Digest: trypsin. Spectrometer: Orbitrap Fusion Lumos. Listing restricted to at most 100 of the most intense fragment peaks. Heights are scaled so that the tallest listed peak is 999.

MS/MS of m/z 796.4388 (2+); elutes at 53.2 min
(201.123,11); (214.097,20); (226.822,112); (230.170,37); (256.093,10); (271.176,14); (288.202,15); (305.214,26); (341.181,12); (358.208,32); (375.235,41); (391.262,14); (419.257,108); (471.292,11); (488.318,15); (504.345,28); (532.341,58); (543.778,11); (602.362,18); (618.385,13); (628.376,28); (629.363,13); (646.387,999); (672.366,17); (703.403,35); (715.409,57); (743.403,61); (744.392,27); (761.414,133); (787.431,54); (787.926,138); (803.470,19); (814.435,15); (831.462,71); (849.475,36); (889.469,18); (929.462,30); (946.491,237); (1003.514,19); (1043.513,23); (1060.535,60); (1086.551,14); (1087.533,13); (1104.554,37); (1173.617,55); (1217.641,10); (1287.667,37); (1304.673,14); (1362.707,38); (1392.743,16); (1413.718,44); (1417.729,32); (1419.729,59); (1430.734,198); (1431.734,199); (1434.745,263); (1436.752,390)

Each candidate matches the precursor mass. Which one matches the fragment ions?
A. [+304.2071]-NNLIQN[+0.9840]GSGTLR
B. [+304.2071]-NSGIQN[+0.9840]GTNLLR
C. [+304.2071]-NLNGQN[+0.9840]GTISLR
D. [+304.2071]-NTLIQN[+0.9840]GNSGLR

[+304.2071]-NLNGQN[+0.9840]GTISLR, choice C. Series b and y, matched ions: 6 for A, 4 for B, 17 for C and 4 for D.

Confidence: 99%
Peak labels: 288.202 = y2; 375.235 = y3; 488.318 = y4; 761.414 = y7; 889.469 = y8; 1060.535 = y10; 1173.617 = y11; 419.257 = b1; 532.341 = b2; 646.387 = b3; 703.403 = b4; 831.462 = b5; 946.491 = b6; 1003.514 = b7; 1104.554 = b8; 1217.641 = b9; 1304.673 = b10; 271.176 = y2-NH3; 358.208 = y3-NH3; 471.292 = y4-NH3; 743.403 = y7-H2O; 744.392 = y7-NH3; 1043.513 = y10-NH3; 628.376 = b3-H2O; 629.363 = b3-NH3; 814.435 = b5-NH3; 929.462 = b6-NH3; 1086.551 = b8-H2O; 1087.533 = b8-NH3; 391.262 = a1; 504.345 = a2; 618.385 = a3; 803.470 = a5; 787.431 = parent-H2O²⁺; 787.926 = parent-NH3²⁺; 201.123 = internal IS; 305.214 = cleaved tag